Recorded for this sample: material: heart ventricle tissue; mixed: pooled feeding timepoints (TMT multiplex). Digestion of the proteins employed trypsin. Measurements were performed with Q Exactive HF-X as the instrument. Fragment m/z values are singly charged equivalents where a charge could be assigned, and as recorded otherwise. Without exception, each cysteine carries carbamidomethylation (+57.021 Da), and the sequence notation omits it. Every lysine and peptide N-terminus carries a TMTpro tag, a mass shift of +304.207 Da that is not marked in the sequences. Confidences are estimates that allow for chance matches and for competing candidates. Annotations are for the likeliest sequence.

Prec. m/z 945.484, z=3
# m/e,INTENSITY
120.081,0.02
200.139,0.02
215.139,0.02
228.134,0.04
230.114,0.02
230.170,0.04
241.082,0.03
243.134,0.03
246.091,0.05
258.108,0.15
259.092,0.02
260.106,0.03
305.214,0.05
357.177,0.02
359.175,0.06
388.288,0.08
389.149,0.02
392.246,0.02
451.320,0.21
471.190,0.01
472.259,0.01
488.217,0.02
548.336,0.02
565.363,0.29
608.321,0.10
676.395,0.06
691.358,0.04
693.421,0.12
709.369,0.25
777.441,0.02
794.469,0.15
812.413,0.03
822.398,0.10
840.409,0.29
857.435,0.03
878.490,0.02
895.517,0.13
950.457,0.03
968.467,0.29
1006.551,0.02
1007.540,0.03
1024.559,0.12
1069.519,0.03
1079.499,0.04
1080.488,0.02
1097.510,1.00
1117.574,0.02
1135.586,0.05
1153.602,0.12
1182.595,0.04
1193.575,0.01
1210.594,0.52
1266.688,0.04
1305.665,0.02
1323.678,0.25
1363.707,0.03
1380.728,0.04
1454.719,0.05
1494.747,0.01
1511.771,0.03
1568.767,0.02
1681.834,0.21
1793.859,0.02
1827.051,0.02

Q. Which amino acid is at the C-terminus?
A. That is lysine (K).

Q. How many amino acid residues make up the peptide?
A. Number of residues: 19.

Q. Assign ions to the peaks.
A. int. NL-CO 200.14, int. EI-CO 215.14, int. NL 228.13, int. TQ 230.11, int. EE-H2O 241.08, int. EI 243.13, int. MN 246.09, int. QE 258.11, int. EE 259.09, int. MQ 260.11, cleaved tag 305.21, int. NLE 357.18, int. IMN 359.18, int. MQE 389.15, b1 392.25, y1 451.32, int. IIMN 472.26, int. MNLE 488.22, y2-NH3 548.34, y2 565.36, b3 608.32, y3-NH3 676.40, b4-H2O 691.36, y3 693.42, b4 709.37, y4-NH3 777.44, y4 794.47, a5 812.41, b5-H2O 822.40, b5 840.41, y5-NH3 878.49, y5 895.52, b6-H2O 950.46, b6 968.47, y6-H2O 1006.55, y6-NH3 1007.54, y6 1024.56, a7 1069.52, b7-H2O 1079.50, b7-NH3 1080.49, b7 1097.51, y7-H2O 1135.59, y7 1153.60, a8 1182.60, b8-NH3 1193.58, b8 1210.59, y8 1266.69, b9-H2O 1305.67, b9 1323.68, y9-NH3 1363.71, y9 1380.73, b10 1454.72, y10-NH3 1494.75, y10 1511.77, b11 1568.77, b12 1681.83, b13-NH3 1793.86

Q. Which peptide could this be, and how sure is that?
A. STDTMQEIIMNLEETTQNK (0.99)

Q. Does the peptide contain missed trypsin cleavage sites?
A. No, none.